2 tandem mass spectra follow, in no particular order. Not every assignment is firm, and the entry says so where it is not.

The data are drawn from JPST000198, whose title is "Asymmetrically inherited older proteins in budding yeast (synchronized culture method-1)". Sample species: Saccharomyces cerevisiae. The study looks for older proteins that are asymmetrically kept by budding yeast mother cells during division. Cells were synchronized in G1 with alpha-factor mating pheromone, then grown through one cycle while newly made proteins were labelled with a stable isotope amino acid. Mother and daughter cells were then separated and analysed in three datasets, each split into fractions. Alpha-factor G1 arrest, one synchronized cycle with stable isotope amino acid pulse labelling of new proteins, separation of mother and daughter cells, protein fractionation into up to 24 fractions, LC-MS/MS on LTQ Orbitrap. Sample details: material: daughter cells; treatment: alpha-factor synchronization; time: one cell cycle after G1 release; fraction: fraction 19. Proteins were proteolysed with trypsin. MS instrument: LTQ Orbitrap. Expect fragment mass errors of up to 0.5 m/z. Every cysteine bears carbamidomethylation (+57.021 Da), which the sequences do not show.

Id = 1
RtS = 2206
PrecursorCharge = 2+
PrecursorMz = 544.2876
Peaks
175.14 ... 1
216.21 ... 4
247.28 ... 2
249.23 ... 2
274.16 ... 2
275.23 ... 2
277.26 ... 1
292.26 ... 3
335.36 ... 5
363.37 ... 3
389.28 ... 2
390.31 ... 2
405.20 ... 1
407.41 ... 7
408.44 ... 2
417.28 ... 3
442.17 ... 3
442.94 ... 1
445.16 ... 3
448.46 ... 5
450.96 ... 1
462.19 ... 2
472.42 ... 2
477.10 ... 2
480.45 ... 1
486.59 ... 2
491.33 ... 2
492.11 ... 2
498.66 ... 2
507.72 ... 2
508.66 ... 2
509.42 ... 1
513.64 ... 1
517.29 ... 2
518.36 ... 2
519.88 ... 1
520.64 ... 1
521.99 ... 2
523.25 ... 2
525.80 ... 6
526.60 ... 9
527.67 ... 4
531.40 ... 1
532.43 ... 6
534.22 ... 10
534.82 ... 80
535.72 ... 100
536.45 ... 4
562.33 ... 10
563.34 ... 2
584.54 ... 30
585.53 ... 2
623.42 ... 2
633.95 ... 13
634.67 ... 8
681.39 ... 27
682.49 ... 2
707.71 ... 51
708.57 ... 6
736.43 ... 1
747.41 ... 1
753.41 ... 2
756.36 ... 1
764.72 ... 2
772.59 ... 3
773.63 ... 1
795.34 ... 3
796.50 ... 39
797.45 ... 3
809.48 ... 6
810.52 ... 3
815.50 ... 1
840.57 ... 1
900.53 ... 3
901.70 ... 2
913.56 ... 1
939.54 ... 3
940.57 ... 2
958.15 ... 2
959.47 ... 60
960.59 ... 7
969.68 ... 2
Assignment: no peptide assigned

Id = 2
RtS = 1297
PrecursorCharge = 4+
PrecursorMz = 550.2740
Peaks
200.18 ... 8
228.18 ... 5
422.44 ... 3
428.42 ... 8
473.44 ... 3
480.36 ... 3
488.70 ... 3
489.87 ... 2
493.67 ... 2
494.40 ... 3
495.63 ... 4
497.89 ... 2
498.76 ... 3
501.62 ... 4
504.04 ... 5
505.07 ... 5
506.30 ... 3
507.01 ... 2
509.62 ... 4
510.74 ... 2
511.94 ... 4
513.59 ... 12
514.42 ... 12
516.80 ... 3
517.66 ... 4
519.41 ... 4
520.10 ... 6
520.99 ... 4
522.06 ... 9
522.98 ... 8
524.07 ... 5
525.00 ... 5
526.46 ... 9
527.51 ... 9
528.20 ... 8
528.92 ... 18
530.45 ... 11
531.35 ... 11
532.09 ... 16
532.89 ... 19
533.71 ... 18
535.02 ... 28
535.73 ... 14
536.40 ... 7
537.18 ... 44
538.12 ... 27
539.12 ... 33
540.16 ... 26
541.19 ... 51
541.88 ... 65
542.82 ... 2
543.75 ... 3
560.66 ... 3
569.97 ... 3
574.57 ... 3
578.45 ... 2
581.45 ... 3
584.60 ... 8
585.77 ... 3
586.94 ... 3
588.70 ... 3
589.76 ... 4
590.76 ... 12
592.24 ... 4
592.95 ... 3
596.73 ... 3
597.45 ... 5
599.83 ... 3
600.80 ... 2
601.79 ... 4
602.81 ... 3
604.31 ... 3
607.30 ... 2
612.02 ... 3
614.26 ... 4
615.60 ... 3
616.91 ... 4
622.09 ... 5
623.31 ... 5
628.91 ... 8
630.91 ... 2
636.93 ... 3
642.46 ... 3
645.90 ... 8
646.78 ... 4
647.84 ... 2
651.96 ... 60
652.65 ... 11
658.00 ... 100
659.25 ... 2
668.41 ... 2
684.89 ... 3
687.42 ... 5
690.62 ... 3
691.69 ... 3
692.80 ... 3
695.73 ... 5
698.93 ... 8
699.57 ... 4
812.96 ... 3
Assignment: NLSDEKNDSRSYTNTTKPK (weak, 60%) / something unlisted (weak, 40%)
Assigned peaks: 228.18 (b2+) | 541.19 (b5-H2O+) | 652.65 (b17+++) | 658.00 (y17+++) | 687.42 (b6+)